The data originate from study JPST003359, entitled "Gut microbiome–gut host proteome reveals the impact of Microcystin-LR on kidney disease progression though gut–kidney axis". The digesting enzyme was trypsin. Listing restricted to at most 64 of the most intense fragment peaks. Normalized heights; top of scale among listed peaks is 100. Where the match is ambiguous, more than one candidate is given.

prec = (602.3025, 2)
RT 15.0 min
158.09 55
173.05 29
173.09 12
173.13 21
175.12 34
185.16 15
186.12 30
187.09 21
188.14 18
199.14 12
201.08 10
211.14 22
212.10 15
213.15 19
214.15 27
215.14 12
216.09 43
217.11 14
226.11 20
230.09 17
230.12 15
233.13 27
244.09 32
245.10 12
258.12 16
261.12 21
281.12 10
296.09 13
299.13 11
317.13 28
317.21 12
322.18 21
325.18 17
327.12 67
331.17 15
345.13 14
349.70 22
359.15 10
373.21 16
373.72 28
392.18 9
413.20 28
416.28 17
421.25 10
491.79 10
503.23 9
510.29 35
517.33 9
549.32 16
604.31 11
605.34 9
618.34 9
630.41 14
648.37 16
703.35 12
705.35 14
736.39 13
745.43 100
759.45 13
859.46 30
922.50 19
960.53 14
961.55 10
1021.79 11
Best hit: DGATNPVQVFR, probability 99%
Mods: none
Calculated monoisotopic mass: 1202.6044 Da
Precursor error: -11.6 ppm
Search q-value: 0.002
Stretches of unproven order: D1-G2
Assignments:
745.43	y6
327.12	b4-H2O
158.09	y1-NH3
216.09	a3
175.12	y1
244.09	b3
859.46	y7
173.05	b2
322.18	y2
325.18	internal PVQ
648.37	y5
373.21	y6++
549.32	y4
960.53	y8
345.13	b4
245.10	b3 M+1
421.25	y3